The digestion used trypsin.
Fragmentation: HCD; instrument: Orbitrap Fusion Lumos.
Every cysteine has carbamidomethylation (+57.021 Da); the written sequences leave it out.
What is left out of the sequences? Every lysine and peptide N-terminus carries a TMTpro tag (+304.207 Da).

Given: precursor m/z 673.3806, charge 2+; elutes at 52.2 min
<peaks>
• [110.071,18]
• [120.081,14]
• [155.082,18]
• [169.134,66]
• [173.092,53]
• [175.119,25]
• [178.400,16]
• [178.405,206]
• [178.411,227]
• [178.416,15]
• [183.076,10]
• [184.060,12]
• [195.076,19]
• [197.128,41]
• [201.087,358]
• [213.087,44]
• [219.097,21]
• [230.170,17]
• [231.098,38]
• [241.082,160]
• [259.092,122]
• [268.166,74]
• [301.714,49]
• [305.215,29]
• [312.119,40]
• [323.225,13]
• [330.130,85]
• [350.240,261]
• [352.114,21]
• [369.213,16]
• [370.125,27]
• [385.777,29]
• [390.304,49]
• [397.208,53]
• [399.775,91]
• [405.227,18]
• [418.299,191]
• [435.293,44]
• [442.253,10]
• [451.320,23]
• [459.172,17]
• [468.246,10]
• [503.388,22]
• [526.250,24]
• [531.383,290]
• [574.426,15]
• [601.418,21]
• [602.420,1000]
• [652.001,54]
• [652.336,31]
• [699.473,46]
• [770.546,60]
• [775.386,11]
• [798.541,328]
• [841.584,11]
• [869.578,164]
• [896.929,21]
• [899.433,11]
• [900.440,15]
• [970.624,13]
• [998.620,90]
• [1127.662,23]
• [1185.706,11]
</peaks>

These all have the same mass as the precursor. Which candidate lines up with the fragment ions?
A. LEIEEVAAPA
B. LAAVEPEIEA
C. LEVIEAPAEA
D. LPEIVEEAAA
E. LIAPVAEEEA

Option: E; peptide: LIAPVAEEEA.

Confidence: confident, 99%
Peak labels: internal PV-CO at 169.134 | internal PV at 197.128 | y2-H2O at 201.087 | y2 at 219.097 | internal EE-CO at 231.098 | internal EE-H2O at 241.082 | internal EE at 259.092 | internal APV at 268.166 | cleaved tag at 305.215 | y3-H2O at 330.130 | a1 at 390.304 | internal PVAE at 397.208 | b1 at 418.299 | y4-H2O at 459.172 | a2 at 503.388 | internal PVAEE at 526.250 | b2 at 531.383 | a3 at 574.426 | b3 at 602.420 | b4 at 699.473 | a5 at 770.546 | b5 at 798.541 | a6 at 841.584 | b6 at 869.578 | a7 at 970.624 | b7 at 998.620 | b8 at 1127.662